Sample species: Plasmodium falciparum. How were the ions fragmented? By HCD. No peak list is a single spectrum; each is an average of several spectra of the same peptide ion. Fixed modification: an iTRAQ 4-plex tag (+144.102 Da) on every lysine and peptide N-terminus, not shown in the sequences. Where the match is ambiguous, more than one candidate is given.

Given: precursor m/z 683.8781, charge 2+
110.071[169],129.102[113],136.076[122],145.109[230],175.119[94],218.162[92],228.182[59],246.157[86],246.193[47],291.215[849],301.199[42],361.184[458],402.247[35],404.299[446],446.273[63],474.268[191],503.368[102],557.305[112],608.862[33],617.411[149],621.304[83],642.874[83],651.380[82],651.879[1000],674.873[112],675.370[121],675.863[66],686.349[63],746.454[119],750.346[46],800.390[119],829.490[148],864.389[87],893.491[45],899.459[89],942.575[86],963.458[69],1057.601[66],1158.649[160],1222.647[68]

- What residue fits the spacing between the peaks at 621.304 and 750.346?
  Delta = 129.042; match: glutamate (E) (residue mass 129.043).

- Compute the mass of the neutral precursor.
  Evaluating 2 × (m/z − 1.00728) gives 1365.742 Da.

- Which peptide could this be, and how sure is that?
  TDLM(ox)ENVIK
Conf.: 99%
Close rivals: none found

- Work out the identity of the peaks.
  - 291.215: y1 +K
- 404.299: y2 +I
- 503.368: y3 +V
- 617.411: y4 +N
- 746.454: y5 +E
- 893.491: y6 +M(ox)
- 246.157: b1 +T
- 361.184: b2 +D
- 474.268: b3 +L
- 621.304: b4 +M(ox)
- 750.346: b5 +E
- 864.389: b6 +N
- 963.458: b7 +V
- 829.490: y6-CH4SO
- 942.575: y7-CH4SO
- 1057.601: y8-CH4SO
- 557.305: b4-CH4SO
- 686.349: b5-CH4SO
- 800.390: b6-CH4SO
- 899.459: b7-CH4SO
- 218.162: a1
- 446.273: a3
- 651.879: prec-CH4SO²⁺
- 674.873: prec-H2O²⁺
- 675.370: prec-NH3²⁺
- 145.109: intact tag
- 675.863: prec-NH3²⁺ M+1